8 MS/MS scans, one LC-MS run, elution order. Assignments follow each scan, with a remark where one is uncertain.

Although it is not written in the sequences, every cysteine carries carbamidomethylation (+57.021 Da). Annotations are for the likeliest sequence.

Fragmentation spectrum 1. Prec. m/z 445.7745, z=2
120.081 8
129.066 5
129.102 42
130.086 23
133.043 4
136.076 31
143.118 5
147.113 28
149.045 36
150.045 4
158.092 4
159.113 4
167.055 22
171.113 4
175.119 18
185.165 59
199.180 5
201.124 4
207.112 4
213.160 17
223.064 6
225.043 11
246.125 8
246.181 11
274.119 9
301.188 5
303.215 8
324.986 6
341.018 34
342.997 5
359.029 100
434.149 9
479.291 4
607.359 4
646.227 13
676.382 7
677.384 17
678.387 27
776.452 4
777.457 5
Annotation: no assignments
Leading candidate: not identified

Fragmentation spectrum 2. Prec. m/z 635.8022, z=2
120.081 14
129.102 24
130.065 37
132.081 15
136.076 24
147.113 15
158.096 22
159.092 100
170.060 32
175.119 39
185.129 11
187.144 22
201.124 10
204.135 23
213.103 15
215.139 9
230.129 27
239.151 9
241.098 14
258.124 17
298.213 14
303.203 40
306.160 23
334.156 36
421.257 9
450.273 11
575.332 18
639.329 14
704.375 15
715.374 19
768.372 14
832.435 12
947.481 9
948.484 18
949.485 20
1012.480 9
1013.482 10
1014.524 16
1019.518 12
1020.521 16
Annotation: [(175.12, "y1"), (421.26, "y3"), (639.33, "y5"), (768.37, "y6"), (258.12, "b2"), (575.33, "y5-CH4SO"), (704.38, "y6-CH4SO"), (832.44, "y7-CH4SO"), (230.13, "a2"), (120.08, "immonium F"), (159.09, "immonium W")]
Leading candidate: WANQEAM(+15.99)FVR picked at isotope +3
Probability: 0.85
Runners-up: none of these (confidence 0.15)
Modified residues: oxidation on M7 | Monoisotopic mass: 1266.5815 Da

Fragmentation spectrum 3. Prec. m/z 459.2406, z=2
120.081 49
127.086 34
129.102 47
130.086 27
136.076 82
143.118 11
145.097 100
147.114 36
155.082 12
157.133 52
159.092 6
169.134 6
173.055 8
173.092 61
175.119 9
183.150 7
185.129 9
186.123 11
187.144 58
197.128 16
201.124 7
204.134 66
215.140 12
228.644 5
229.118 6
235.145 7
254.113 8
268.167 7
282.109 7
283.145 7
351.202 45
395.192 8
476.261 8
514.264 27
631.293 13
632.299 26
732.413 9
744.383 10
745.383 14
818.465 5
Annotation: [(147.11, "y1"), (204.13, "y2"), (351.20, "y3"), (514.26, "y4"), (173.09, "b2"), (129.10, "y1-H2O"), (130.09, "y1-NH3"), (186.12, "y2-H2O"), (155.08, "b2-H2O"), (268.17, "b3-H2O"), (145.10, "a2"), (187.14, "internal TI-CO"), (197.13, "internal TI-H2O"), (201.12, "internal ID-CO"), (215.14, "internal TI"), (229.12, "internal ID"), (120.08, "immonium F"), (136.08, "immonium Y")]
Leading candidate: ATIDYFGK picked at isotope +3
Probability: 0.99
Runners-up: nothing close
Modified residues: none | Monoisotopic mass: 913.4545 Da

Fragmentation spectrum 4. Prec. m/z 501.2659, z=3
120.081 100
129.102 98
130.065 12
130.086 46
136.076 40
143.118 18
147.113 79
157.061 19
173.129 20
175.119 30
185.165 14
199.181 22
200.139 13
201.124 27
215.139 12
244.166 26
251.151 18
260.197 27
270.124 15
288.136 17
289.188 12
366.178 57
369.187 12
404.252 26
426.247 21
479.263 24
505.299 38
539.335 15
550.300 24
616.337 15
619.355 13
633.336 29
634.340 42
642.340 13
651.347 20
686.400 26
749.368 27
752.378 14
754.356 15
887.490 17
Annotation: [(147.11, "y1"), (260.20, "y2"), (404.25, "y4"), (505.30, "y5"), (634.34, "y6"), (749.37, "y7"), (366.18, "b3"), (479.26, "b4"), (550.30, "b5"), (651.35, "b6"), (129.10, "y1-H2O"), (130.09, "y1-NH3"), (616.34, "y6-H2O"), (633.34, "b6-H2O"), (201.12, "a2"), (251.15, "internal LH")]
Leading candidate: DLHIATVDETGSLK picked at isotope +3
Probability: 0.99
Runners-up: nothing close
Modified residues: none | Monoisotopic mass: 1497.7675 Da

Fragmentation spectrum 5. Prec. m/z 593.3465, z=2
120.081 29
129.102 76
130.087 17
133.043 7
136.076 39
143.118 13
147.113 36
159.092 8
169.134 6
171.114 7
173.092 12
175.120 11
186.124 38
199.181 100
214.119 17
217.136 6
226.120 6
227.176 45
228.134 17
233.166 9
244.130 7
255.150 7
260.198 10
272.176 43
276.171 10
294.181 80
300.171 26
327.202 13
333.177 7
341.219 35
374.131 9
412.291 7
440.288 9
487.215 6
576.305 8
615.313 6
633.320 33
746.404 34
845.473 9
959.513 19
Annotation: [(260.20, "y2"), (576.31, "y5"), (633.32, "y6"), (746.40, "y7"), (845.47, "y8"), (959.51, "y9"), (227.18, "b2"), (341.22, "b3"), (440.29, "b4"), (615.31, "y6-H2O"), (199.18, "a2"), (412.29, "a4"), (327.20, "internal INV"), (374.13, "internal GSDN")]
Leading candidate: IINVLGSDNKL
Probability: 0.50
Runners-up: ILNVLGSDNKL (confidence 0.50)

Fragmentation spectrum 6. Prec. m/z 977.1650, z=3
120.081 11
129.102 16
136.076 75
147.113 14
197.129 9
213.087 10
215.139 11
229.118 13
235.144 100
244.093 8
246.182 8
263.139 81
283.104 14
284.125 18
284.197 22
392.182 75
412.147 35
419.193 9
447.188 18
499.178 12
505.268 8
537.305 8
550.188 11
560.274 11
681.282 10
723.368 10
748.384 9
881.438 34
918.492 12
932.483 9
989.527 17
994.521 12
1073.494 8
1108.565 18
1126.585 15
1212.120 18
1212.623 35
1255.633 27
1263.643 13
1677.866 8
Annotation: [(147.11, "y1"), (246.18, "y2"), (748.38, "y7"), (918.49, "y9"), (989.53, "y10"), (1126.59, "y11"), (1263.64, "y12"), (1677.87, "y16"), (932.48, "y18++"), (1212.12, "y23++"), (263.14, "b2"), (392.18, "b3"), (505.27, "b4"), (129.10, "y1-H2O"), (235.14, "a2"), (213.09, "internal PD"), (229.12, "internal VE"), (284.13, "internal PDA"), (447.19, "internal PDAY"), (560.27, "internal PDAYI"), (136.08, "immonium Y"), (1212.62, "y23++ isotope")]
Leading candidate: YVELPDAYISVTEALHHAGIANSTEVK picked at isotope +2
Probability: 0.90
Runners-up: nothing close
Modified residues: none | Monoisotopic mass: 2926.4713 Da

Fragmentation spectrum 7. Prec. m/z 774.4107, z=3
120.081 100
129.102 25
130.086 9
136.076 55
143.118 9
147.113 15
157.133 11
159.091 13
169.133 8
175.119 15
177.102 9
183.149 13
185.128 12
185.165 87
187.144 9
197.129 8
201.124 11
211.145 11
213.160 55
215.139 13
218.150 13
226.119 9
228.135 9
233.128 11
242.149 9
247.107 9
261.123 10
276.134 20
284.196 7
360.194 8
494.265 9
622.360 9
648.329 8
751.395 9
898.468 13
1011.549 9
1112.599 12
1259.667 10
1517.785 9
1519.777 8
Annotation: [(147.11, "y1"), (218.15, "y2"), (494.27, "y4"), (622.36, "y5"), (751.40, "y6"), (898.47, "y7"), (1011.55, "y8"), (1112.60, "y9"), (1259.67, "y10"), (213.16, "b2"), (284.20, "b3"), (129.10, "y1-H2O"), (130.09, "y1-NH3"), (201.12, "y2-NH3"), (185.17, "a2"), (157.13, "internal LA-CO"), (185.13, "internal LA"), (187.14, "internal TL-CO"), (197.13, "internal TL-H2O"), (215.14, "internal TL"), (242.15, "internal LAG"), (276.13, "internal AGF"), (120.08, "immonium F")]
Leading candidate: VLAGFAGSVADAFTLFEKFEAK picked at isotope +3
Probability: 0.99
Runners-up: nothing close
Modified residues: none | Monoisotopic mass: 2317.1994 Da

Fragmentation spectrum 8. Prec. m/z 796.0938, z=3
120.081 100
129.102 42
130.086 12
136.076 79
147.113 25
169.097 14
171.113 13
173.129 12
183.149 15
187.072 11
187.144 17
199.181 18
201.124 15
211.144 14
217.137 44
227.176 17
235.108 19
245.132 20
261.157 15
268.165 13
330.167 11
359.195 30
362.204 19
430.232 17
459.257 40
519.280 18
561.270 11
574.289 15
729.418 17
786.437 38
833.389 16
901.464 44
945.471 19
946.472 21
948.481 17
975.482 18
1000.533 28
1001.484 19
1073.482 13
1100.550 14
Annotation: [(147.11, "y1"), (359.20, "y3"), (430.23, "y4"), (561.27, "y5"), (945.47, "y9"), (245.13, "b2"), (574.29, "b5"), (833.39, "b7"), (1001.48, "b9"), (1100.55, "b10"), (129.10, "y1-H2O"), (130.09, "y1-NH3"), (217.14, "a2"), (268.17, "internal PAV"), (330.17, "internal ISE"), (946.47, "y9 isotope")]
Leading candidate: MISEIVCPAVLLLGEVVMAPDK picked at isotope +2
Probability: 0.90
Runners-up: nothing close
Modified residues: only the fixed ones | Monoisotopic mass: 2383.2565 Da

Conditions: Enzyme used for proteolysis: trypsin. Instrument: Q Exactive HF, HCD.